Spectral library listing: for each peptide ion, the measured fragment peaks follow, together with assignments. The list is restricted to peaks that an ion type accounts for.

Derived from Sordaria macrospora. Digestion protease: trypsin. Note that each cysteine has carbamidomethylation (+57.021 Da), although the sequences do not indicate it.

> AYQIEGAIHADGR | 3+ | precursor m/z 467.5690
102.055	7	imm. E
110.071	15	imm. H
129.066	6	GA internal
136.076	92	imm. Y
187.072	5	EG internal
207.113	78	a2
215.138	8	IE-28 internal
225.123	7	IE-18 internal
232.140	57	y2
235.108	19	b2
243.132	6	IE internal
258.108	8	EGA internal
292.129	8	YQ internal
347.166	9	y3
363.167	7	b3
418.204	30	y4
454.222	18	y9-18^2
519.771	11	y10^2
555.263	100	y5
575.287	11	y11-17^2
668.348	32	y6
796.408	68	y8
925.449	60	y9
P(correct): 99%

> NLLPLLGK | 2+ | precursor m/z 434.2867
70.066	6	imm. P
84.081	3	imm. K-17
86.097	59	imm. L/I
87.055	5	a1
129.102	7	y1-18
130.086	3	y1-17
147.112	5	y1
183.149	7	LP-28 internal
186.124	3	y2-18
200.139	100	a2
204.134	14	y2
211.143	23	LP internal
228.134	37	b2
264.181	11	y5^2
317.218	28	y3
323.207	5	b3-18
324.189	3	b3-17
324.228	19	LLP internal
341.218	19	b3
381.248	4	PLLG internal
430.300	5	y4
437.313	7	LLPL internal
527.354	81	y5
640.436	41	y6
P(correct): 99%

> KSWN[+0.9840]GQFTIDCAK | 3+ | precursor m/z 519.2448
120.081	100	imm. F
129.102	32	y1-18
130.086	5	y1-17
147.112	12	y1
159.091	9	imm. W
218.149	13	y2
246.123	7	SW-28 internal
274.117	5	SW internal
276.065	5	DC internal
301.114	10	N[+0.9840]GQ internal
378.180	31	y3
384.200	5	b3-18
389.149	7	IDC internal
402.210	6	b3
493.206	72	y4
499.227	9	b4-18
517.240	9	b4
574.259	8	b5
606.290	53	y5
702.318	29	b6
707.337	47	y6
836.389	7	y7-18
849.382	9	b7
854.409	16	y7
1137.488	5	y10-17
P(correct): 98%